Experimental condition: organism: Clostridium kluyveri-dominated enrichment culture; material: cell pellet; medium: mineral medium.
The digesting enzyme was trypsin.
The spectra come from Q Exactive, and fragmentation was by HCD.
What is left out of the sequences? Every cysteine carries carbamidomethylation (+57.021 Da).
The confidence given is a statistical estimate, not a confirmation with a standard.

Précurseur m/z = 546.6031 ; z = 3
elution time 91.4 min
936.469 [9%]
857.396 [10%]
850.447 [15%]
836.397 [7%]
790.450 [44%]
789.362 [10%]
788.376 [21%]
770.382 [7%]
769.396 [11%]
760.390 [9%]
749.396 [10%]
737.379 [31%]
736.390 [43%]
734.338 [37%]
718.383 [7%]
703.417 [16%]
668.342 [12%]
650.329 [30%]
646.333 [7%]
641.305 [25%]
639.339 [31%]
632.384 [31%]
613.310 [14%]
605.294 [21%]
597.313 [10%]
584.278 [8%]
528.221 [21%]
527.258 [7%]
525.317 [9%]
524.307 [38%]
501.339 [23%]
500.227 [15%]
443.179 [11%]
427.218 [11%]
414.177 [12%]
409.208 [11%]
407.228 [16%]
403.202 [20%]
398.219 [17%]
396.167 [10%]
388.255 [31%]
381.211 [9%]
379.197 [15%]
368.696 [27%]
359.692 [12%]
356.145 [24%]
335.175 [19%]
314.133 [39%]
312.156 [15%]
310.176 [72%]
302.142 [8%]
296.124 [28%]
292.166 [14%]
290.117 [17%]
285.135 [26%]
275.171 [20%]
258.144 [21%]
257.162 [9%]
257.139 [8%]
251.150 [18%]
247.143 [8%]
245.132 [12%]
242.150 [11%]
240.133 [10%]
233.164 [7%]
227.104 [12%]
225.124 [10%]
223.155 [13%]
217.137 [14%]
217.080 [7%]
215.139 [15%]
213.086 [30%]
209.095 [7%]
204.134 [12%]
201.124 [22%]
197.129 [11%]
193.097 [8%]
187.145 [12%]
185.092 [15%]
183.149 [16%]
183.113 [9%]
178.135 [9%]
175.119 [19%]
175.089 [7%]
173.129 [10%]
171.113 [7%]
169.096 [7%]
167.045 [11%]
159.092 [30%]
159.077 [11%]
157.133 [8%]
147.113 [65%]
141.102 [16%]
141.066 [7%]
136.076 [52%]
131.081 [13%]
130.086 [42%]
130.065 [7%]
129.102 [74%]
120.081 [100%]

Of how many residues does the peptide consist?
Number of residues: 14.

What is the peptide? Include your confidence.
#1 GGEFHLFNPDTIYK	99%

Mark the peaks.
imm. F at 120.081; y(1)-H2O at 129.102; y(1)-NH3 at 130.086; imm. Y at 136.076; y(1) at 147.113; y(2)-H2O at 292.166; int PDT-H2O at 296.124; y(2) at 310.176; b(6)-H2O^2 at 312.156; int PDT at 314.133; y(6)-H2O^2 at 359.692; y(6)^2 at 368.696; int EFH-H2O at 396.167; int FHL at 398.219; int EFH at 414.177; int PDTI at 427.218; a(5) at 500.227; y(4) at 524.307; b(5) at 528.221; a(6) at 613.310; y(5) at 639.339; b(6) at 641.305; y(6)-H2O at 718.383; y(6) at 736.390; b(7) at 788.376

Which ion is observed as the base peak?
Peak at m/z 120.081, assigned imm. F: the immonium ion of phenylalanine.

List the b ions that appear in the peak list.
b5, b6 and b7.